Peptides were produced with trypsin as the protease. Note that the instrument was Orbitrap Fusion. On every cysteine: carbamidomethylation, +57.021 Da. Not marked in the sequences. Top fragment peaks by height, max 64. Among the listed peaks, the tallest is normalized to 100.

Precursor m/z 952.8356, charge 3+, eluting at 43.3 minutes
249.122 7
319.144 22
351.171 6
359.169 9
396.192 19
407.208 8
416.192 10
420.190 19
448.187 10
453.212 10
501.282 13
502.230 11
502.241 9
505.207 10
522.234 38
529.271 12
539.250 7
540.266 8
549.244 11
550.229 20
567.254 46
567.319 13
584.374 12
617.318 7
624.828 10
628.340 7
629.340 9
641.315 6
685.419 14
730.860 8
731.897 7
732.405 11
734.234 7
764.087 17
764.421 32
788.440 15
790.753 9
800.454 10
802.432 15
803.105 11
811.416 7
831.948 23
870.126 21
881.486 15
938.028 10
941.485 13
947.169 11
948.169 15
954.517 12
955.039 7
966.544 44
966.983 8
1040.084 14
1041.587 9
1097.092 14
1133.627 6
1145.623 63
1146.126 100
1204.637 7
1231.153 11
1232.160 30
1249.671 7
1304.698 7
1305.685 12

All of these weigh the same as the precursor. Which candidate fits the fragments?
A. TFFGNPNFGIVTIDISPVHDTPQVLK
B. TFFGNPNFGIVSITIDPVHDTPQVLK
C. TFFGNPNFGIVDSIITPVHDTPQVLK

TFFGNPNFGIVSITIDPVHDTPQVLK, listed as B. For the b and y ions, the match counts are 18 for A, 21 for B and 18 for C.

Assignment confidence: 0.99
Fragment annotation:
b2 249.12
internal-PNF 359.17
b3 396.19
internal-FGNP 416.19
b4 453.21
internal-PNFGI 529.27
b5-H2O 549.24
b5-NH3 550.23
b5 567.25
y10²⁺ 567.32
y5 584.37
y11²⁺ 624.83
internal-PNFGIV 628.34
y6 685.42
y13²⁺ 731.90
y13²⁺ M+1 732.41
y14²⁺ 788.44
y7 800.45
y15²⁺ 831.95
y24³⁺ 870.13
y16²⁺ 881.49
y17²⁺ 938.03
parent-NH3³⁺ 947.17
y18²⁺ 966.54
y19²⁺ 1040.08
y20²⁺ 1097.09
y10 1133.63
y21²⁺ 1145.62
y21²⁺ M+1 1146.13
y23²⁺ 1231.15
y24²⁺ 1304.70